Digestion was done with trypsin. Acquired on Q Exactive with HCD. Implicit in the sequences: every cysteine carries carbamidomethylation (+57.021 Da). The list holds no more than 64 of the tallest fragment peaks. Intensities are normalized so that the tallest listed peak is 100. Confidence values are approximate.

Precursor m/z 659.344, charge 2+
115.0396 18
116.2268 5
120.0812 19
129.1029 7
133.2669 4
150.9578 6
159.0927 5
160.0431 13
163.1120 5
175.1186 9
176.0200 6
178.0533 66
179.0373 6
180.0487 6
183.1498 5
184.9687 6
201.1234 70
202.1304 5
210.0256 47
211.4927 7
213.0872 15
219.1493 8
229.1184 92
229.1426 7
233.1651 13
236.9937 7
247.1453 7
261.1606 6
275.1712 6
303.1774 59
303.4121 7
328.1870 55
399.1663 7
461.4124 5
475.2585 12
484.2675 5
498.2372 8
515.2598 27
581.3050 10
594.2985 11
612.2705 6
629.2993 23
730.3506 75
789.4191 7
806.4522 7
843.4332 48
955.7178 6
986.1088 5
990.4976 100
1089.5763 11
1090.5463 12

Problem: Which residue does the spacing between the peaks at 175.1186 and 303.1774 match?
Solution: The step is 128.0588; glutamine (Q) has residue mass 128.0586 and matches it.

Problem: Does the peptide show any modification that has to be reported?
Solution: No, none.

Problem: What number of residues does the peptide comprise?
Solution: Its length is 11 residues.

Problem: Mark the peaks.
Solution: y1+ (175.1186); y2+ (303.1774); y4+ (515.2598); y5+ (629.2993); y6+ (730.3506); y7+ (843.4332); y8+ (990.4976); y9+ (1089.5763); b2+ (229.1184); b3+ (328.1870); b4+ (475.2585); y4-NH3+ (498.2372); y5-NH3+ (612.2705); a2+ (201.1234); int(PD) (213.0872); int(VF-CO) (219.1493); int(FI-CO) (233.1651); int(VF) (247.1453); int(FI) (261.1606); F immonium (120.0812)

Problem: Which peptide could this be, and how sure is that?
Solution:
- DLVFITNPDQR (confident, 99%)